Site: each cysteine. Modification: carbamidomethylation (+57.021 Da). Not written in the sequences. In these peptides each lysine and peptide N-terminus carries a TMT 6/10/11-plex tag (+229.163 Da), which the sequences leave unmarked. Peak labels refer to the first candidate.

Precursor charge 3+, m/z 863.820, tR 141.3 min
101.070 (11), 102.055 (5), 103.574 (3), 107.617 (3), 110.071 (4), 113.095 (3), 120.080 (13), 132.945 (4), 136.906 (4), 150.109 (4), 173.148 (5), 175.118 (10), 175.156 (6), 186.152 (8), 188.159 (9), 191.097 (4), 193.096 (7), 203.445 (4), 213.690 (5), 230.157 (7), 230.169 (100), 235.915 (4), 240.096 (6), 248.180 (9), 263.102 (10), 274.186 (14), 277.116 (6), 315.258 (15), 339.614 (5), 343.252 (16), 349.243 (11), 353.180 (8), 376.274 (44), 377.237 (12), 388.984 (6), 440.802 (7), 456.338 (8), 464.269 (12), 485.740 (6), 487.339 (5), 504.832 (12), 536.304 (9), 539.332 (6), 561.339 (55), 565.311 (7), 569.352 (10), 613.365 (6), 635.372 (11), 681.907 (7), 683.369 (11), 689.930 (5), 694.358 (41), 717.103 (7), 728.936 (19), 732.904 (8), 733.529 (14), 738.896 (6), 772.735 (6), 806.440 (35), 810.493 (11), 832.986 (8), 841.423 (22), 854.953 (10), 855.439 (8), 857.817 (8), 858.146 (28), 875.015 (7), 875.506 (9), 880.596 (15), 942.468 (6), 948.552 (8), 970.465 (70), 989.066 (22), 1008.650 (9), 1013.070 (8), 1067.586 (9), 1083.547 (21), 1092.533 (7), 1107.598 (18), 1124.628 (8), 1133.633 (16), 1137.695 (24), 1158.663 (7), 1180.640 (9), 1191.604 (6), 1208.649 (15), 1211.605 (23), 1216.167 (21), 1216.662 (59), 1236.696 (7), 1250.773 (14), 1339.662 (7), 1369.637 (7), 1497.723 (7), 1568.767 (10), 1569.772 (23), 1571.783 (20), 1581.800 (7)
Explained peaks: 376.274 y1 +K, 733.529 y2 +K, 880.596 y3 +F, 440.802 y3(2+), 1008.650 y4 +Q, 504.832 y4(2+), 1137.695 y5 +E, 569.352 y5(2+), 1250.773 y6 +L, 689.930 y7(2+) +Q, 810.493 y9(2+) +LQ, 875.015 y10(2+) +E, 948.552 y11(2+) +F, 1013.070 y12(2+) +E, 377.237 b1 +F, 464.269 b2 +S, 565.311 b3 +T, 694.358 b4 +E, 841.423 b5 +F, 970.465 b6 +E, 1083.547 b7 +L, 1211.605 b8 +Q, 1339.662 b9 +Q, 1581.800 b11 +LE, 1107.598 b14(2+) +QFK, 349.243 a1, 942.468 a6, 857.817 precursor-H2O(3+), 858.146 precursor-NH3(3+), 101.070 imm. Q, 102.055 imm. E, 120.080 imm. F, 230.169 intact tag
What it could be:
1) FSTEFELQQLEQFKK: 0.99
PTMs: only the fixed ones
Chemical formula: C112[13C]12H192N23[15N]3O33
Calculated monoisotopic mass: 2588.4459 Da
Bonds covered: 14 of 14
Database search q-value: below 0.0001
Measured neutral mass: 2588.438 Da
Residues whose order the peaks leave open: none

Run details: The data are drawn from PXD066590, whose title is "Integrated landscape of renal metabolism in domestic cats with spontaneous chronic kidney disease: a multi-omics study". The biological source of the sample is Felis catus. The sample: material: kidney cortex. The digestion used trypsin. The measurements were made on Orbitrap Fusion Lumos.